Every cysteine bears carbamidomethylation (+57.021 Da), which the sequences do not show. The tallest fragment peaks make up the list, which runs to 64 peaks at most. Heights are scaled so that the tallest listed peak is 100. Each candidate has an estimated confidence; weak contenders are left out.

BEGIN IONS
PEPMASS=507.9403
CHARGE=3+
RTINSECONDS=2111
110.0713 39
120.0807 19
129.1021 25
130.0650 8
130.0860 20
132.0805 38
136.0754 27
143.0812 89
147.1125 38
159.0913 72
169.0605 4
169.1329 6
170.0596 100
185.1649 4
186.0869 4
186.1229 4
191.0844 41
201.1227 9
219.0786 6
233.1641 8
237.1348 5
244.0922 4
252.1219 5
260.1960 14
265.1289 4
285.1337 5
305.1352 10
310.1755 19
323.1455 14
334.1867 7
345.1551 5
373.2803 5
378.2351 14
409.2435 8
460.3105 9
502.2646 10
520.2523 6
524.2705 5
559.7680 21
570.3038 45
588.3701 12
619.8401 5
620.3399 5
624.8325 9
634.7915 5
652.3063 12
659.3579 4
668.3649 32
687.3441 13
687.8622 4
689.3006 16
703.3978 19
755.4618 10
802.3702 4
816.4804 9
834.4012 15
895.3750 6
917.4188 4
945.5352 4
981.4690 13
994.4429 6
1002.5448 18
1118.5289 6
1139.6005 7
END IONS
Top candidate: WPVHGEIDQSLLK
ID confidence: 99%
Alternative assignments: n/a
Modified residues: none; Molecular formula: C70H108N18O20; Share of listed intensity explained: 39%; Cleavages seen: 11 of 12; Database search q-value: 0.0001; Taxon: Nezara viridula; Measured neutral mass: 1520.799 Da
Identified fragments: 147.1125 (y1) | 260.1960 (y2) | 373.2803 (y3) | 460.3105 (y4) | 588.3701 (y5) | 703.3978 (y6) | 816.4804 (y7) | 1002.5448 (y9) | 1139.6005 (y10) | 570.3038 (y10++) | 619.8401 (y11++) | 668.3649 (y12++) | 129.1021 (y1-H2O) | 130.0860 (y1-NH3) | 659.3579 (y12-H2O++) | 502.2646 (parent-NH3+++) | 334.1867 (int PVH) | 520.2523 (int PVHGE) | 110.0713 (imm(H)) | 159.0913 (imm(W)) | 620.3399 (y11++ iso1)

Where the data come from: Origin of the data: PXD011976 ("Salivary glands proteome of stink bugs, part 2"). Sample from Nezara viridula. Salivary gland proteomes of two phytophagous stink bugs, the invasive brown marmorated stink bug and the native southern green stink bug, were characterised by LC-MS/MS to compare salivary protein functions relevant to plant-insect interactions. This part of the dataset holds the southern green stink bug sample. Conditions of this sample: material: salivary glands; sex and stage: mature female; extract: soluble protein extract, trypsin digest. Peptides were produced with trypsin as the protease. The instrument was Q Exactive Plus.